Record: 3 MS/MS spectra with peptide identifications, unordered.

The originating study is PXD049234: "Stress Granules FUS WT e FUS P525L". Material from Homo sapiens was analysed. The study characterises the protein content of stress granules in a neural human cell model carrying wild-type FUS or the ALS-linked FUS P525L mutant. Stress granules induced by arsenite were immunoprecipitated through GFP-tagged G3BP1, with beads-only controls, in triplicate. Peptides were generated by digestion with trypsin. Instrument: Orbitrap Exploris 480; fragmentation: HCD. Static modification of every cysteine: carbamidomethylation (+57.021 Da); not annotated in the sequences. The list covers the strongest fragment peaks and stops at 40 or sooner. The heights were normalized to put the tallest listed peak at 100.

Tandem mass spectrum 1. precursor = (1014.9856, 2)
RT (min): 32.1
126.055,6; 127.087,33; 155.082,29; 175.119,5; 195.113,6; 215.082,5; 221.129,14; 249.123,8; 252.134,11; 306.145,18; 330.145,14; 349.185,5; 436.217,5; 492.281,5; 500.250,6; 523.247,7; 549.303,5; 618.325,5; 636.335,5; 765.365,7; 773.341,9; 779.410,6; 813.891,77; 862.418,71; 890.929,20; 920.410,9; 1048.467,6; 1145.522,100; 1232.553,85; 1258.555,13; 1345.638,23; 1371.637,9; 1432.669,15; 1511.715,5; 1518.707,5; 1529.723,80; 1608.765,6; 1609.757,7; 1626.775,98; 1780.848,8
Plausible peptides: {"TFGPPPSLSPGAFSYSSSSR": "confident"}
Assignments: [(127.087, "int GP-CO"), (155.082, "int GP"), (175.119, "y1"), (195.113, "int PP"), (221.129, "a2"), (249.123, "b2"), (252.134, "int GPP"), (306.145, "b3"), (349.185, "y3"), (436.217, "y4"), (492.281, "int PPPSL"), (500.250, "b5"), (523.247, "y5"), (765.365, "y15(2+)"), (773.341, "y7"), (779.410, "b8-H2O"), (813.891, "y16(2+)"), (862.418, "y17(2+)"), (890.929, "y18(2+)"), (920.410, "y8"), (1048.467, "y10"), (1145.522, "y11"), (1232.553, "y12"), (1345.638, "y13"), (1432.669, "y14"), (1511.715, "y15-H2O"), (1529.723, "y15"), (1608.765, "y16-H2O"), (1609.757, "y16-NH3"), (1626.775, "y16"), (1780.848, "y18")]

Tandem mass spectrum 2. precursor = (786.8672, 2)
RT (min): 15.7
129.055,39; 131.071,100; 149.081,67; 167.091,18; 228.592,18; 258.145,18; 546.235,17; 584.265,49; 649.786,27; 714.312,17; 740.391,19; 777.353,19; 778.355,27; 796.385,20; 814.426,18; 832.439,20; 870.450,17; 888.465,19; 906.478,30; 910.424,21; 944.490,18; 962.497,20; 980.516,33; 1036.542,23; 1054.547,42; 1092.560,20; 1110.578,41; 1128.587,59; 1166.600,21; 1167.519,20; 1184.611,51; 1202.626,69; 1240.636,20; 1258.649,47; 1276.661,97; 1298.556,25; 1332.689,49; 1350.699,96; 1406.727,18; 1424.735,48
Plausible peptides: {"RMEELHNQEMQK": "fairly confident"}
Assignments: [(258.145, "y2-NH3"), (546.235, "b4"), (584.265, "b9(2+)"), (649.786, "b10(2+)"), (777.353, "y6"), (778.355, "precursor-NH3(2+)"), (796.385, "b6"), (910.424, "b7"), (1167.519, "b9"), (1298.556, "b10")]

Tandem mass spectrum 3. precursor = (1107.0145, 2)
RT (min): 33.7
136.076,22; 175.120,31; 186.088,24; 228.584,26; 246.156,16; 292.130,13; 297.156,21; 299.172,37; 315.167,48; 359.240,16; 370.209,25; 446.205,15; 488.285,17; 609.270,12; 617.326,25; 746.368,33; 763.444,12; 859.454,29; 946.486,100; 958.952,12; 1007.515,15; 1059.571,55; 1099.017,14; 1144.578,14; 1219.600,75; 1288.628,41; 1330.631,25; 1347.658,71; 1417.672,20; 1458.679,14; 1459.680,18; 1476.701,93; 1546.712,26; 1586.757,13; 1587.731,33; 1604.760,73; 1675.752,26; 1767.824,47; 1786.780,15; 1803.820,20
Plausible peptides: {"LSNMYQEQCISLEEELAR": "confident"}
Assignments: [(136.076, "imm Y"), (175.120, "y1"), (246.156, "y2"), (292.130, "int YQ"), (297.156, "b3-H2O"), (315.167, "b3"), (359.240, "y3"), (446.205, "b4"), (488.285, "y4"), (609.270, "b5"), (617.326, "y5"), (746.368, "y6"), (859.454, "y7"), (946.486, "y8"), (1059.571, "y9"), (1219.600, "y10"), (1330.631, "y11-NH3"), (1347.658, "y11"), (1458.679, "y12-H2O"), (1459.680, "y12-NH3"), (1476.701, "y12"), (1586.757, "y13-H2O"), (1587.731, "y13-NH3"), (1604.760, "y13"), (1767.824, "y14")]